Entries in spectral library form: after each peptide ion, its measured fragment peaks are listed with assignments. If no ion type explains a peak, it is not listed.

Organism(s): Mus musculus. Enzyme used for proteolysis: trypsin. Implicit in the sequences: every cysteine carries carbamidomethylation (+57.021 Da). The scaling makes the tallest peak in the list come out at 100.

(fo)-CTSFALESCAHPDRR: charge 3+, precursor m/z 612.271
#1 110.072 [9%] "imm(H)"
#2 120.081 [20%] "imm(F)"
#3 175.119 [28%] "y1"
#4 189.033 [11%] "b1"
#5 272.069 [12%] "b2-H2O"
#6 290.080 [10%] "b2"
#7 331.220 [35%] "y2"
#8 359.102 [33%] "b3-H2O"
#9 499.732 [26%] "y8²⁺"
#10 506.168 [11%] "b4-H2O"
#11 526.275 [9%] "y4-NH3"
#12 564.253 [30%] "y9²⁺"
#13 620.796 [56%] "y10²⁺"
#14 647.310 [7%] "y11-H2O²⁺"
#15 656.314 [100%] "y11²⁺"
#16 729.848 [64%] "y12²⁺"
#17 764.856 [8%] "y13-NH3²⁺"
#18 773.364 [47%] "y13²⁺"
Posterior probability: 90%